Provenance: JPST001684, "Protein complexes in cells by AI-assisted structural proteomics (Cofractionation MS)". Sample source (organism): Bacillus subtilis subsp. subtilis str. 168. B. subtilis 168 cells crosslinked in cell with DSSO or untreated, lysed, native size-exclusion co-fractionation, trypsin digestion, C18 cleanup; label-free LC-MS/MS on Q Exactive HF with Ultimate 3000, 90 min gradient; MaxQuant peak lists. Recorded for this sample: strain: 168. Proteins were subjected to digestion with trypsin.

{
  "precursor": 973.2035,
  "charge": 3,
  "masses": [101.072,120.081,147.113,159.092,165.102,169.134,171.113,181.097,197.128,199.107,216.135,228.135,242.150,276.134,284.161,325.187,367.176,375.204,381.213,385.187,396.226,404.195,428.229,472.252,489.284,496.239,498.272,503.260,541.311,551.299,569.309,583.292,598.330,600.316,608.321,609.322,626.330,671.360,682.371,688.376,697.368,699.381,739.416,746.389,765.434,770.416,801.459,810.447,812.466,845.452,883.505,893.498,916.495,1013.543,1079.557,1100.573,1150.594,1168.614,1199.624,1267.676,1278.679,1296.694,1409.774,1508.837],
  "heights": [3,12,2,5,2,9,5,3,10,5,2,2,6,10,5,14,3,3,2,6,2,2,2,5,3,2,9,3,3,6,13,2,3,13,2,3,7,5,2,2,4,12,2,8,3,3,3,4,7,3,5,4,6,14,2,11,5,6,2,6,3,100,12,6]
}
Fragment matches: 1296.694 [y12] | 1013.543 [y9] | 325.187 [int(PVQ)] | 600.316 [y11++] | 569.309 [int(PTWLA)] | 1409.774 [b13] | 699.381 [int(PVQFQV)] | 120.081 [imm F] | 1100.573 [y10] | 276.134 [int(QF)] | 197.128 [int(PV)] | 169.134 [int(PV-CO)] | 498.272 [y9-H2O++] | 746.389 [y6] | 626.330 [b6] | 242.150 [b3] | 385.187 [int(PTW)] | 1508.837 [b14] | 916.495 [y8] | 159.092 [imm W] | 284.161 [int(PVS)] | 171.113 [int(AV)] | 199.107 [int(PT)] | 472.252 [int(TWLA)] | 810.447 [b8] | 367.176 [int(PTW-H2O)] | 101.072 [a2] | 845.452 [y7] | 181.097 [int(PT-H2O)] | 609.322 [y5] | 1278.679 [y12-H2O] | 375.204 [int(VQF)] | 503.260 [int(VQFQ)] | 404.195 [int(QFQ)] | 147.113 [y1] | 608.321 [b6-H2O] | 381.213 [y3] | 739.416 [b7] | 496.239 [y4] | 228.135 [int(VQ)] | 396.226 [int(APVQ)] | 1199.624 [y11]
Best candidate: GALPTWLAPVQFQVIPVSPAVHLDYAK
Reliability: very high, 98%
Modified residues: none
Monoisotopic mass: 2916.5902 Da
Error: -0.5 ppm
Matched intensity: 82%
Bond coverage: 17 of 26
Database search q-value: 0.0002
From protein: Threonine--tRNA ligase 1 (thrS, P18255)
Species: Bacillus subtilis
Measured neutral mass: 2916.589 Da
Stretches of unproven order: G1-L3, P4-W6, P9-Q13, Y25-A26